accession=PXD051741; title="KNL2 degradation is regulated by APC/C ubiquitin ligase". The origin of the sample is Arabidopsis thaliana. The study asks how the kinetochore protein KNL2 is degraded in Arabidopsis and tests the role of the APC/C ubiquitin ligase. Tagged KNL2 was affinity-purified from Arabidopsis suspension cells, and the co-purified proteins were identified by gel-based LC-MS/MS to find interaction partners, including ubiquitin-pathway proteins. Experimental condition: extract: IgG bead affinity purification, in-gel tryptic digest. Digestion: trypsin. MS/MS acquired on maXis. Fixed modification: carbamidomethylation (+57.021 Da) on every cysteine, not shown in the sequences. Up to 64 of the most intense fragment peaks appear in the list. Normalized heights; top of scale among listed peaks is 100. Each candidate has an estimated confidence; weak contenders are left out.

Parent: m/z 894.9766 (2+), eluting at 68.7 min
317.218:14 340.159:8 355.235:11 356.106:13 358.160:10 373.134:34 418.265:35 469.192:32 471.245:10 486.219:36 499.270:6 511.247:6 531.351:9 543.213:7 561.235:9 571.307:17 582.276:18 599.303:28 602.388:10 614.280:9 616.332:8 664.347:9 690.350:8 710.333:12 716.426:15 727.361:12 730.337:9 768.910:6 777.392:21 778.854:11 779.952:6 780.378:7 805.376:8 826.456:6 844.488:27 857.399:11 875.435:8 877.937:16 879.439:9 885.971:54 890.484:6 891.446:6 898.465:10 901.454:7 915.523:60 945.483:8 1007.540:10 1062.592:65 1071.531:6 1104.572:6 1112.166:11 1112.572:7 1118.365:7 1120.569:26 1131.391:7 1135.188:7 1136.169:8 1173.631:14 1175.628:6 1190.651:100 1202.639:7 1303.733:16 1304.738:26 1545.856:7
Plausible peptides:
- QDELLQFAQNAITGLK - confident, 99%
Chemical formula: C79H129N21O26
Calculated monoisotopic mass: 1787.9418 Da
Explained intensity: 68%
Order taken from the database: Q1-D2, G14-K16
Explained peaks: 1190.65 is y11, 1062.59 is y10, 915.52 is y9, 885.97 is precursor-H2O^2, 486.22 is b4, 418.27 is y4, 373.13 is b3, 469.19 is b4-NH3, 599.30 is b5, 844.49 is y8, 1304.74 is y12 M+1, 582.28 is b5-NH3, 571.31 is a5, 1303.73 is y12, 716.43 is y7, 317.22 is y3, 1173.63 is y11-NH3, 356.11 is b3-NH3, 727.36 is b6, 710.33 is b6-NH3, 355.24 is internal LLQ, 857.40 is b7-NH3, 358.16 is internal DEL, 471.25 is internal DELL, 602.39 is y6, 531.35 is y5, 1545.86 is y14